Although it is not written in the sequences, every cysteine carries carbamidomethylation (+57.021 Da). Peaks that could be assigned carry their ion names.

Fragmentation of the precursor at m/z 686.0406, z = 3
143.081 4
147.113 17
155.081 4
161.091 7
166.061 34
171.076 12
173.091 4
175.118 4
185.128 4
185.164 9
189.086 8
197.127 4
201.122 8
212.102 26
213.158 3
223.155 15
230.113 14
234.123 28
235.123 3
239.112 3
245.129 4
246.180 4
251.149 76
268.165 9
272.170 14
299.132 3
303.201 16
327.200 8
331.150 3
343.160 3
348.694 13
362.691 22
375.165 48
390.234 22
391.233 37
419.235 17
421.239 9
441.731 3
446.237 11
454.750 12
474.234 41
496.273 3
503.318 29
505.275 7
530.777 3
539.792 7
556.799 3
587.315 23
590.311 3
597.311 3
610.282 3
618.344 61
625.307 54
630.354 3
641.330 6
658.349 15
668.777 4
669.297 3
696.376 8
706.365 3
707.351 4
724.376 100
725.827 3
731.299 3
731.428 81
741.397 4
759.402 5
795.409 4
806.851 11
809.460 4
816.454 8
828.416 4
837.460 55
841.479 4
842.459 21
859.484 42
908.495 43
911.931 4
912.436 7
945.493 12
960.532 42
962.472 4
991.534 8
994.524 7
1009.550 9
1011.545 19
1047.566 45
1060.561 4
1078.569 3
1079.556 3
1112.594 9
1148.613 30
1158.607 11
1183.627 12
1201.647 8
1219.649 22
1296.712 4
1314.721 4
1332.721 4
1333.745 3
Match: no confident match
Observed mass: 2055.100 Da

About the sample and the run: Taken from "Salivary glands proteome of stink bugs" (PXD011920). Salivary glands of four mature females per species dissected, sonicated in extraction buffer, centrifuged; reduced, alkylated, 2D Clean-Up Kit, in-solution trypsin digestion; nanoLC-ESI Q Exactive Plus, positive mode. Sample conditions: material: salivary glands (mature females); extract: soluble protein, trypsin digest. Proteins were proteolysed with trypsin. The spectra were recorded on Q Exactive Plus.